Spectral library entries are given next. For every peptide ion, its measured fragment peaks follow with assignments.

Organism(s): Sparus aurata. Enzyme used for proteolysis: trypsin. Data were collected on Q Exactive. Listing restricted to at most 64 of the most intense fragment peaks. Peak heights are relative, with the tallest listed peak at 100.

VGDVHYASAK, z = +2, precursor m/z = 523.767
74.061 : 10, 84.045 : 12, 84.081 : 52 = immonium K-NH3,
86.097 : 47, 88.040 : 5 = immonium D, 92.486 : 5,
101.072 : 12, 102.055 : 15, 104.053 : 7,
110.072 : 100 = immonium H, 112.087 : 11, 115.087 : 6,
129.066 : 5, 129.102 : 51 = a2, 130.086 : 19 = y1-NH3,
136.076 : 12 = immonium Y, 143.118 : 13, 147.113 : 28 = y1,
155.082 : 7, 157.109 : 9, 158.092 : 13,
171.113 : 6, 173.092 : 7, 173.129 : 12,
175.119 : 38, 185.165 : 9, 193.109 : 11,
200.140 : 5 = y2-H2O, 201.124 : 9 = y2-NH3, 204.077 : 5,
221.104 : 14, 228.134 : 5, 229.130 : 5,
234.145 : 5, 251.150 : 7, 258.145 : 9,
272.124 : 17 = b3, 272.137 : 5, 272.172 : 23,
275.208 : 4, 285.102 : 8, 286.140 : 8,
289.162 : 5, 298.139 : 5, 305.182 : 7 = y3,
333.188 : 6, 338.674 : 11 = y6++, 366.141 : 5,
376.219 : 9 = y4, 388.208 : 6 = y7++, 474.233 : 11 = y9++,
480.213 : 4, 491.251 : 21, 491.752 : 22,
514.290 : 31, 533.287 : 7, 539.284 : 13 = y5,
632.354 : 8, 649.313 : 10, 676.340 : 9 = y6,
712.418 : 5, 761.396 : 17, 844.432 : 18,
947.461 : 5 = y9
P(correct): 0.99